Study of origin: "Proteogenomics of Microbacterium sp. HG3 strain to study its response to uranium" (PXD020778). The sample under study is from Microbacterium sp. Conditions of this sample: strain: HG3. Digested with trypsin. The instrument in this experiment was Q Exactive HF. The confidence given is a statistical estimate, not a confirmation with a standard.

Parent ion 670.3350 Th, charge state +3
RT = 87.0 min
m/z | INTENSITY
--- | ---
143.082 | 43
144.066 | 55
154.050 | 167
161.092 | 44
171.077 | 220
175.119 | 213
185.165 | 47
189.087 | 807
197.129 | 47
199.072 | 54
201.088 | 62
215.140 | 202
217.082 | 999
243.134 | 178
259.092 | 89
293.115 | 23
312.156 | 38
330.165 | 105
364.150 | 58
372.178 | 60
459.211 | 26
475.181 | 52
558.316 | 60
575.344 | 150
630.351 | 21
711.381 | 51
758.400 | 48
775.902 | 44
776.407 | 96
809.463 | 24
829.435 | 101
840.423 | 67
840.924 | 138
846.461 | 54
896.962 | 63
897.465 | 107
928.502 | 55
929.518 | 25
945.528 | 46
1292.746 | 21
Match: SEIEEYAELVAAEPFRR
P(correct): 99%
Lower-ranked matches: n/a
Formula: C89H137N23O30
Intensity explained: 80%
Bonds covered: 8 of 16
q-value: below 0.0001
Stretches of unproven order: S1-E2, Y6-L9, A11-E13, P14-R16
Labelled peaks:
y1: 175.119
y4: 575.344
y7: 846.461
y8: 945.528
y12^2: 711.381
y13^2: 775.902
y14^2: 840.423
y15^2: 896.962
b2: 217.082
b3: 330.165
b4: 459.211
y4-NH3: 558.316
y6-NH3: 758.400
y7-NH3: 829.435
y8-NH3: 928.502
b2-H2O: 199.072
b3-H2O: 312.156
a2: 189.087
internal-AA: 143.082
internal-AE: 201.088
internal-EI-CO: 215.140
internal-EI: 243.134
internal-EE: 259.092
internal-EY: 293.115
internal-EYA: 364.150
internal-EIE: 372.178
y15^2 iso1: 897.465